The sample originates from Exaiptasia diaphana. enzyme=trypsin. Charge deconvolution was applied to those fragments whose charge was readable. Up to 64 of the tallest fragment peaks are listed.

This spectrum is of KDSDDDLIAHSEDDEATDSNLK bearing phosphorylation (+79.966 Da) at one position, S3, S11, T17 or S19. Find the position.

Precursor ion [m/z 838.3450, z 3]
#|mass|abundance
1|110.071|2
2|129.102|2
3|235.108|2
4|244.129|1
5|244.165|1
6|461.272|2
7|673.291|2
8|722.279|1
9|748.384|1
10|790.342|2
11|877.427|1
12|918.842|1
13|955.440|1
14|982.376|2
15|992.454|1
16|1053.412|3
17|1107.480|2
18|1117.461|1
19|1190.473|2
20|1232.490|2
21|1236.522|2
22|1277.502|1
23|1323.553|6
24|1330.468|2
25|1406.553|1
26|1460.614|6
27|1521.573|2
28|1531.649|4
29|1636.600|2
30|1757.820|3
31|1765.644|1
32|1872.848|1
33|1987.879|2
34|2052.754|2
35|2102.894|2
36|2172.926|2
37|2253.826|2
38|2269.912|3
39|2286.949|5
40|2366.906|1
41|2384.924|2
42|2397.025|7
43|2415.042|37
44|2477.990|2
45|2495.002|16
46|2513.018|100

With the modification at S3, the peptide reads KDS(+79.97)DDDLIAHSEDDEATDSNLK. On the basis of y12 at 1323.553, y13 at 1460.614 and y14 at 1531.649, the site that fits is S3, not S11. Ion evidence (y12 at 1323.553, y13 at 1460.614 and y14 at 1531.649) fits S3, not T17. Modification at S3 explains y12 at 1323.553, y13 at 1460.614 and y14 at 1531.649; modification at S19 does not.

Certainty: 0.99
Ion assignments:
* 461.272 = y4
* 748.384 = y7
* 877.427 = y8
* 992.454 = y9
* 1107.480 = y10
* 1236.522 = y11
* 1323.553 = y12
* 1460.614 = y13
* 1531.649 = y14
* 1757.820 = y16
* 1872.848 = y17
* 1987.879 = y18
* 2102.894 = y19
* 2269.912 = y20
* 2384.924 = y21
* 244.129 = b2
* 982.376 = b8
* 1053.412 = b9
* 1190.473 = b10
* 1277.502 = b11
* 1406.553 = b12
* 1521.573 = b13
* 1636.600 = b14
* 1765.644 = b15
* 918.842 = b16 2+
* 2052.754 = b18
* 2253.826 = b20
* 2366.906 = b21
* 129.102 = y1-H2O
* 2286.949 = y21-H3PO4
* 955.440 = b9-H3PO4
* 2513.018 = parent
* 110.071 = immonium H